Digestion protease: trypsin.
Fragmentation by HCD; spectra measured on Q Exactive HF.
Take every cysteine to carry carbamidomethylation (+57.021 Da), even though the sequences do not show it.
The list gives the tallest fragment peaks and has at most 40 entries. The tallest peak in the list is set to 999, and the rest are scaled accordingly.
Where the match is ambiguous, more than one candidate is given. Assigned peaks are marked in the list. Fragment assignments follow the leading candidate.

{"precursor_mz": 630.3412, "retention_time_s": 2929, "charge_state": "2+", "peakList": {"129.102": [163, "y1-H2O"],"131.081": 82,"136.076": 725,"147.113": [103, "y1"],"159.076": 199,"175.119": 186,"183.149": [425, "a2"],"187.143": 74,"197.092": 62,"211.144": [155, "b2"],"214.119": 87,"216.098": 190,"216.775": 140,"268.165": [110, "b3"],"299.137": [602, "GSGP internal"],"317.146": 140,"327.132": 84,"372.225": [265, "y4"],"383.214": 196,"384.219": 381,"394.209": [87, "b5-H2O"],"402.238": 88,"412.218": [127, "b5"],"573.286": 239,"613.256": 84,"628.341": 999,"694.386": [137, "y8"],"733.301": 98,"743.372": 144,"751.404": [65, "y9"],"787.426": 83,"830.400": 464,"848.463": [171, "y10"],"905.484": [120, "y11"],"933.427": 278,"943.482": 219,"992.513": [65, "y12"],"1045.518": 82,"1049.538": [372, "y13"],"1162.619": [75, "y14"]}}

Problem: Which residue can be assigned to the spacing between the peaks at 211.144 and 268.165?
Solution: Delta = 57.021; match: glycine (G) (residue mass 57.021).

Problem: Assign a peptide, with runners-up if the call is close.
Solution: PLGSGPGPGPAPGAK
Confidence: 0.99
Not ruled out: none

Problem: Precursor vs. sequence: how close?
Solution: Since the calculated m/z is 630.3408, the error works out to +0.7 ppm.